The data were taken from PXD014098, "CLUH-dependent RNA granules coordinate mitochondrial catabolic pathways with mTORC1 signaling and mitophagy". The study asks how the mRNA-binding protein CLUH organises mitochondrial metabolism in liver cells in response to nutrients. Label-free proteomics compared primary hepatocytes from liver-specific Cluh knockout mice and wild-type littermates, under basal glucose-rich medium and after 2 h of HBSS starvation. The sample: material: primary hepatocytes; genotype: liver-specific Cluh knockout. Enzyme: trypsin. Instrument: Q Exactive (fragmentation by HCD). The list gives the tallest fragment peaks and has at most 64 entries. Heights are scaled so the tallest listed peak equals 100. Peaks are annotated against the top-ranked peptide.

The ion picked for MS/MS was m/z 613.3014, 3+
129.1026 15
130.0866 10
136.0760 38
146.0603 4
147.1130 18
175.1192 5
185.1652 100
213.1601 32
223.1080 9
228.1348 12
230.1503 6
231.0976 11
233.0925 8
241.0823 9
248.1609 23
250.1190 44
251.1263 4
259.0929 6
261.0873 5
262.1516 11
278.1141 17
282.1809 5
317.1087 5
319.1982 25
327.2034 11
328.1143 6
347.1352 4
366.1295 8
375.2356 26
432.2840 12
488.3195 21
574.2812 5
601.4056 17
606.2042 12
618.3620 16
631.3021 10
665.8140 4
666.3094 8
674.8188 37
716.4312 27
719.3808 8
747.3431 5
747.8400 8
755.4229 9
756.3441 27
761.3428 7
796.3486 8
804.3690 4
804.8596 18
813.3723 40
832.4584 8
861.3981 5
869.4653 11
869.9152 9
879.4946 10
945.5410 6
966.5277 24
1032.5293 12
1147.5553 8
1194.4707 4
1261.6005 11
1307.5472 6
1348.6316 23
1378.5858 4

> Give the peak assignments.
129.1026: y1-H2O
130.0866: y1-NH3
136.0760: Y immonium
147.1130: y1
185.1652: a2
213.1601: b2
228.1348: internal-LN
230.1503: y2-H2O
248.1609: y2
250.1190: internal-NY-CO
278.1141: internal-NY
317.1087: internal-SND
319.1982: y3
327.2034: b3
432.2840: y4
574.2812: y9²⁺
618.3620: y5
631.3021: y10²⁺
665.8140: y11-H2O²⁺
666.3094: y11-NH3²⁺
674.8188: y11²⁺
747.3431: y12-H2O²⁺
747.8400: y12-NH3²⁺
755.4229: y6
756.3441: y12²⁺
804.3690: y13-H2O²⁺
804.8596: y13-NH3²⁺
813.3723: y13²⁺
861.3981: y14-NH3²⁺
869.4653: y7
869.9152: y14²⁺
1032.5293: y8
1147.5553: y9
1261.6005: y10
1348.6316: y11

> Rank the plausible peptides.
VLNYSNDYNHWLATK
Probability correct: 0.99

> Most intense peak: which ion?
m/z 185.1652 = a2; the first 2 residues (VL), charge 1+, minus CO.

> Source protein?
Carbamoyl-phosphate synthase [ammonia], mitochondrial (Cps1, Q8C196), residues 133 to 147.

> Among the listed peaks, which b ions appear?
b2 and b3.